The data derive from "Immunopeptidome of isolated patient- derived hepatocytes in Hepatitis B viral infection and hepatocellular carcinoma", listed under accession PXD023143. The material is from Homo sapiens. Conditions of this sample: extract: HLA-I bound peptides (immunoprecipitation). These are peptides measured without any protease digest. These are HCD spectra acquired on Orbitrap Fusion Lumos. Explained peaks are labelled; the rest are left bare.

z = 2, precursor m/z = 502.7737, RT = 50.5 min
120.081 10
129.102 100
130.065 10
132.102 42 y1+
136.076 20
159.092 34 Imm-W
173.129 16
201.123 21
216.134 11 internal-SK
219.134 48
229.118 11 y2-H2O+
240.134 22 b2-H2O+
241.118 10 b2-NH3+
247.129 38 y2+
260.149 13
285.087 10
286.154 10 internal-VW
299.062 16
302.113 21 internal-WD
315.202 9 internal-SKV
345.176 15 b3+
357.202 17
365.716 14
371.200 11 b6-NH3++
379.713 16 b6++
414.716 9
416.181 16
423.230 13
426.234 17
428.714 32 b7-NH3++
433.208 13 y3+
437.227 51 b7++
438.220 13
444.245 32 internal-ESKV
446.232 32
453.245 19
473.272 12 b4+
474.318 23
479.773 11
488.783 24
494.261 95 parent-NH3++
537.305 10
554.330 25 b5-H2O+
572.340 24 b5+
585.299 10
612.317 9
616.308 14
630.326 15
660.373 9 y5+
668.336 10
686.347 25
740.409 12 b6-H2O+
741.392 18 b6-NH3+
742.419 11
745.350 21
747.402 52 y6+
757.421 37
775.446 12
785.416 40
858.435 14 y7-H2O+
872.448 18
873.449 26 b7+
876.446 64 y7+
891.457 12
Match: KESKVWDL [0.99]
Modifications: none
Molecular formula: C46H73N11O14
Calculated monoisotopic mass: 1003.5338 Da
Bond coverage: 7 of 7
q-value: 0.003
Protein match: T-cell immunoglobulin and mucin domain-containing protein 4 (TIMD4, Q96H15)
Protein's organism: Homo sapiens
Precursor neutral mass: 1003.533 Da